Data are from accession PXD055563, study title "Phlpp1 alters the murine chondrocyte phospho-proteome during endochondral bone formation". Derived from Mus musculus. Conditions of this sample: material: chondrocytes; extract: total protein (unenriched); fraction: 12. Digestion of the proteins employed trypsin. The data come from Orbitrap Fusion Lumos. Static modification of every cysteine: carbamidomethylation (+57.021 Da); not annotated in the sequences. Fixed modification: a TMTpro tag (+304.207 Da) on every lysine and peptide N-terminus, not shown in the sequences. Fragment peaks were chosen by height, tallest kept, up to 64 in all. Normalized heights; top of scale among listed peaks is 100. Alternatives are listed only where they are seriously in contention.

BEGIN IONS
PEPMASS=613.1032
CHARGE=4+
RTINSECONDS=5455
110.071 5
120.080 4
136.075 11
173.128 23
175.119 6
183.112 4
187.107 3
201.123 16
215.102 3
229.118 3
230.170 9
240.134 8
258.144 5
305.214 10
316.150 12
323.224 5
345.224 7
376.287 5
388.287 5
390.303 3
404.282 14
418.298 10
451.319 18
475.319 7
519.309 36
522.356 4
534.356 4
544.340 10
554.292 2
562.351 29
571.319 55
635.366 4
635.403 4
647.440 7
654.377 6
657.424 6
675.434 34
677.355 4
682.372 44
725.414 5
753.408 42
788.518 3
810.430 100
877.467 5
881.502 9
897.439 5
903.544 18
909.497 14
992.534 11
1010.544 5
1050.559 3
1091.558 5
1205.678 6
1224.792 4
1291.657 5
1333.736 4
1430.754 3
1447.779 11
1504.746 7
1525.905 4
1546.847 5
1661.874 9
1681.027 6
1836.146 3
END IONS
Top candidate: IGSLIDVNQSKDPEGLR (high)
Mods: only the fixed ones | Calculated monoisotopic mass: 2448.3833 Da | Precursor mass error: +0.1 ppm | Share of listed intensity explained: 36% | Measured neutral mass: 2448.384 Da | Order not shown by the fragments: S10-D12, P13-E14, G15-L16
Peaks accounted for: [(175.119, "y1"), (240.134, "GSL-H2O internal"), (258.144, "GSL internal"), (305.214, "cleaved tag"), (345.224, "y3"), (390.303, "a1"), (418.298, "b1"), (475.319, "b2"), (534.356, "a3"), (544.340, "b3-H2O"), (554.292, "y5-NH3"), (562.351, "b3"), (571.319, "y5"), (635.366, "SKD internal"), (647.440, "a4"), (657.424, "b4-H2O"), (675.434, "b4"), (788.518, "b5"), (903.544, "b6"), (1205.678, "y8"), (1333.736, "y9"), (1430.754, "y10-NH3"), (1447.779, "y10"), (1546.847, "y11"), (1661.874, "y12")]